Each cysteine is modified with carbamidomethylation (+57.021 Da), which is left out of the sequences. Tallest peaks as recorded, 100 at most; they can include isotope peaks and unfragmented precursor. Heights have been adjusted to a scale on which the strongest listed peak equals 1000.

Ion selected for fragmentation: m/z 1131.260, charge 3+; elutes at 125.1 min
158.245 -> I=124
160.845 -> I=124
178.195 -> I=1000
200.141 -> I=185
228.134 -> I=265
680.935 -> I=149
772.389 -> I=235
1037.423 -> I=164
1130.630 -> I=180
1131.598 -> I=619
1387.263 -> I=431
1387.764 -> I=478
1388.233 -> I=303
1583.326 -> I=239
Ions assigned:
y26(2+) M+1 1387.764
y26(2+) 1387.263
b2 228.134
y7 772.389
a2 200.141
Peptide call: NLDFEPLSTTALILEDRPANLPAKPAEEAQK - low, 60%

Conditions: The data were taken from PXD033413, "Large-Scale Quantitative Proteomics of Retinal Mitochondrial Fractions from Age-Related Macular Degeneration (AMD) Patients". Source organism: Homo sapiens. Sample details: material: retinal pigment epithelium, organelle-enriched fraction; clinical group: no AMD (Minnesota Grading System stage 1). The digesting enzyme was trypsin. The experiment used Orbitrap Fusion Lumos as its mass spectrometer.